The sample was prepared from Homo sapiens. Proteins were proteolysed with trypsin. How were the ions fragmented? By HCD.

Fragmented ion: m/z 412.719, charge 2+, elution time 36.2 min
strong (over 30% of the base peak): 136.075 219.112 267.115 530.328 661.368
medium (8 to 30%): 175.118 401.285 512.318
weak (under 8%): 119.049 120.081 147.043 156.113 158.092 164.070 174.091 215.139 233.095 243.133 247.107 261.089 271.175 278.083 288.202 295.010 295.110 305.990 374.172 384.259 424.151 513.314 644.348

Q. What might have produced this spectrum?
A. YMEILR
Posterior probability: 99%

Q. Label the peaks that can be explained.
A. [(136.075, "immonium Y"), (158.092, "y1-17"), (175.118, "y1"), (215.139, "int EI-28"), (233.095, "int ME-28"), (243.133, "int EI"), (261.089, "int ME"), (267.115, "a2"), (271.175, "y2-17"), (288.202, "y2"), (295.110, "b2"), (374.172, "int MEI"), (384.259, "y3-17"), (401.285, "y3"), (424.151, "b3"), (512.318, "y4-18"), (530.328, "y4"), (661.368, "y5")]

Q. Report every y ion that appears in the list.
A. y1, y2, y3, y4 and y5.

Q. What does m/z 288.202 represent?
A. m/z 288.202 is y2: the last 2 residues (LR), charge 1+.

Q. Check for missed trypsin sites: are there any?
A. No, none.